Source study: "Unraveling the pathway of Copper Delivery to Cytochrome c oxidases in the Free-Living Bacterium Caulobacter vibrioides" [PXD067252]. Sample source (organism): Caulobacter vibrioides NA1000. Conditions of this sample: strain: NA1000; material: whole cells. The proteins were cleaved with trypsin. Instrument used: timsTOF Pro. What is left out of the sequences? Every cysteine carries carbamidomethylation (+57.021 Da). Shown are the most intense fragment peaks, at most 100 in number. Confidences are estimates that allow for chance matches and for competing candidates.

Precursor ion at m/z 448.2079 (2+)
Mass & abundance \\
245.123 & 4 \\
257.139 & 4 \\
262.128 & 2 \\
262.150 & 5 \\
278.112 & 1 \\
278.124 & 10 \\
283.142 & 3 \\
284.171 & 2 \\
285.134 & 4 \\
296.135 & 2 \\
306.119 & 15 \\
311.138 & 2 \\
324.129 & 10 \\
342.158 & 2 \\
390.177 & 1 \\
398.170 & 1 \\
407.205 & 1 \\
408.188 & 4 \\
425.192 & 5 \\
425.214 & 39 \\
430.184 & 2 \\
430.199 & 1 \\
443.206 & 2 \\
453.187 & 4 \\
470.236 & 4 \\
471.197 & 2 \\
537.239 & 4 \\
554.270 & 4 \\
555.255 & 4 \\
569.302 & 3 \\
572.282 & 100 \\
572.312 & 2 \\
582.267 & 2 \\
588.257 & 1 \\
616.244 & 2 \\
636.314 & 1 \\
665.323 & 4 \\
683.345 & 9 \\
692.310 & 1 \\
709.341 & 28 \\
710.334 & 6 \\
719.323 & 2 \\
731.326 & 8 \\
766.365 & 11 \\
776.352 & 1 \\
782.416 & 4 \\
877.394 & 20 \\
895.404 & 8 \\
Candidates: {"EGHFYSR": 0.99}
Modifications: none; Mass error: +3.2 ppm; Explained intensity: 74%; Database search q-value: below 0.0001; Species: Caulobacter vibrioides; Neutral mass: 894.401 Da; Order not shown by the fragments: S6-R7
Fragment assignments: y2-17 (245.123) | internal HF-28 (257.139) | y2 (262.150) | internal FY-28 (283.142) | internal HF (285.134) | a3 (296.135) | b3-18 (306.119) | internal FY (311.138) | b3 (324.129) | internal GHF (342.158) | internal FYS (398.170) | y3-18 (407.205) | y3-17 (408.188) | y3 (425.214) | a4 (443.206) | b4-18 (453.187) | b4 (471.197) | y4-18 (554.270) | y4-17 (555.255) | y4 (572.282) | b5-18 (616.244) | y5-17 (692.310) | y5 (709.341) | y6 (766.365) | prec (895.404)
Probable co-eluting peptide: IVNVGEHK (2+), giving y2 (284.171) | y4 (470.236) | y5 (569.302) | y6 (683.345) | y7 (782.416)